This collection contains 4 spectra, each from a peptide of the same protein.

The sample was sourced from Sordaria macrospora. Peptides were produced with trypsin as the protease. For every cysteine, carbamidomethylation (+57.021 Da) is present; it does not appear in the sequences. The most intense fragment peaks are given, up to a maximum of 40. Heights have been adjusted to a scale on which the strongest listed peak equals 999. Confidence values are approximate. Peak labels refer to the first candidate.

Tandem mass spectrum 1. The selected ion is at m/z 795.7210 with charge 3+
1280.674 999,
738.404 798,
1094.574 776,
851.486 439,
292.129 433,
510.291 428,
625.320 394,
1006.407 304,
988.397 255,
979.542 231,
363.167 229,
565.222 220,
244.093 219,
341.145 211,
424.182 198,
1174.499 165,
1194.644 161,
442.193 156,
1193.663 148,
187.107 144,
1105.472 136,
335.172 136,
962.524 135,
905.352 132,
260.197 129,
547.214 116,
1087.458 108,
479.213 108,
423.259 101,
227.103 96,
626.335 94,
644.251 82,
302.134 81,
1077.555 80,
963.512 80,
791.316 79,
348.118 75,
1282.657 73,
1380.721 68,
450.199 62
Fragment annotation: 260.197 is y2 +IK | 423.259 is y3 +Y | 510.291 is y4 +S | 625.320 is y5 +D | 738.404 is y6 +L | 851.486 is y7 +L | 979.542 is y8 +Q | 1094.574 is y9 +D | 1280.674 is y11 +SV | 292.129 is b3 +AGY | 363.167 is b4 +A | 450.199 is b5 +S | 565.222 is b6 +D | 791.316 is b8 +PE | 1006.407 is b10 +NT | 1105.472 is b11 +V | 962.524 is y8-NH3 | 1077.555 is y9-NH3 | 547.214 is b6-H2O | 988.397 is b10-H2O | 1087.458 is b11-H2O | 1174.499 is b12-H2O | 335.172 is a4 | 187.107 is internal VS | 227.103 is internal PE | 244.093 is internal EN | 302.134 is internal SVD | 341.145 is internal PEN | 442.193 is internal PENT | 479.213 is internal LDSY
Matches:
#1 AGYASDPENTVSVDQLLDSYIK (0.99)

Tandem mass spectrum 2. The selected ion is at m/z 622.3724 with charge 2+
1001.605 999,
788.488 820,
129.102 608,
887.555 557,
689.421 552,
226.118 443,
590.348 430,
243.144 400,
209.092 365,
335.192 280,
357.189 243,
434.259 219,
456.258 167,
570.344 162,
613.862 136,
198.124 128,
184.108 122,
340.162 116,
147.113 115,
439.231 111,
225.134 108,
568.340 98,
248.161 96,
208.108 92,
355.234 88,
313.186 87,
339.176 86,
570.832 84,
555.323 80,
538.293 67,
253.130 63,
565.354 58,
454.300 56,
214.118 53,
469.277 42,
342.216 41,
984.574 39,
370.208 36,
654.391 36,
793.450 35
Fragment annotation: 147.113 is y1 +K | 248.161 is y2 +T | 335.192 is y3 +S | 434.259 is y4 +V | 590.348 is y6 +GV | 689.421 is y7 +V | 788.488 is y8 +V | 887.555 is y9 +V | 1001.605 is y10 +N | 565.354 is y11++ +K | 243.144 is b2 +NK | 357.189 is b3 +N | 456.258 is b4 +V | 555.323 is b5 +V | 654.391 is b6 +V | 129.102 is y1-H2O | 984.574 is y10-NH3 | 225.134 is b2-H2O | 226.118 is b2-NH3 | 339.176 is b3-H2O | 340.162 is b3-NH3 | 439.231 is b4-NH3 | 538.293 is b5-NH3 | 793.450 is b8-NH3 | 613.862 is p-NH3++ | 214.118 is internal NV | 313.186 is internal NVV | 342.216 is internal KNV | 355.234 is internal VVVG
Matches:
#1 NKNVVVGVVSTK (0.99)

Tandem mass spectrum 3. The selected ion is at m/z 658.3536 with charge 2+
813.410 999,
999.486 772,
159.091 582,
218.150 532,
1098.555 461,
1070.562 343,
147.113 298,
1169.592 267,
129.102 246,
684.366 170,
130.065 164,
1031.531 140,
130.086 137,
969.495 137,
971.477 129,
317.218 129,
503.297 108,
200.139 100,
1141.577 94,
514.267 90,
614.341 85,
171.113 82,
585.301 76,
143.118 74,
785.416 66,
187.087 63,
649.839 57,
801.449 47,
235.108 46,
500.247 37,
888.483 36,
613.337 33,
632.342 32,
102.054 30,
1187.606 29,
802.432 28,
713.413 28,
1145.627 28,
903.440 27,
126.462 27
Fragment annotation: 147.113 is y1 +K | 218.150 is y2 +A | 317.218 is y3 +V | 503.297 is y4 +W | 632.342 is y5 +E | 514.267 is b4 | 585.301 is b5 +A | 684.366 is b6 +V | 813.410 is b7 +E | 999.486 is b8 +W | 500.247 is b8++ | 1098.555 is b9 +V | 1169.592 is b10 +A | 129.102 is y1-H2O | 130.086 is y1-NH3 | 200.139 is y2-H2O | 785.416 is y7-NH3 | 1141.577 is y10-H2O | 1070.562 is a9 | 649.839 is p-NH3++ | 143.118 is internal AV-CO | 171.113 is internal AV | 102.054 is imm. E | 159.091 is imm. W
Matches:
#1 RVEEAVEWVAK (0.99)

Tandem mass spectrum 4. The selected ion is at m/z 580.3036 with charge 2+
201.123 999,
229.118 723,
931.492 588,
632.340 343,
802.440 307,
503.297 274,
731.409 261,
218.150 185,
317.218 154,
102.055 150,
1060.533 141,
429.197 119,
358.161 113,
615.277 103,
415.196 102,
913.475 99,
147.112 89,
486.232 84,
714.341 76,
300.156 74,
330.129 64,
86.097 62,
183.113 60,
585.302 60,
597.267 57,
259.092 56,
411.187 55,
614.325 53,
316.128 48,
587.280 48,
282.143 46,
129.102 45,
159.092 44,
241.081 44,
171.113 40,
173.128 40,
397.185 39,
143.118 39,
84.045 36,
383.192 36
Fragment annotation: 147.112 is y1 +K | 218.150 is y2 +A | 317.218 is y3 +V | 503.297 is y4 +W | 632.340 is y5 +E | 731.409 is y6 +V | 802.440 is y7 +A | 931.492 is y8 +E | 1060.533 is y9 +E | 229.118 is b2 +VE | 358.161 is b3 +E | 429.197 is b4 +A | 129.102 is y1-H2O | 614.325 is y5-H2O | 913.475 is y8-H2O | 411.187 is b4-H2O | 201.123 is a2 | 143.118 is internal AV-CO | 171.113 is internal AV | 241.081 is internal EE-H2O | 259.092 is internal EE | 282.143 is internal EAV-H2O | 300.156 is internal EAV | 316.128 is internal EW | 330.129 is internal EEA | 397.185 is internal VEW-H2O | 415.196 is internal VEW | 486.232 is internal AVEW | 84.045 is imm. E-H2O | 102.055 is imm. E | 159.092 is imm. W
Matches:
#1 VEEAVEWVAK (0.99)

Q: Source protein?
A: Cobalamin-independent methionine synthase MetE C-terminal/archaeal domain-containing protein (SMACR_00024, A0A8S8ZJT1).

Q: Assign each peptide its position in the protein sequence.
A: AGYASDPENTVSVDQLLDSYIK (221-242), NKNVVVGVVSTK (314-325), RVEEAVEWVAK (338-348), VEEAVEWVAK (339-348).

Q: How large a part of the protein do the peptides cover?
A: 45/401 residues (11%).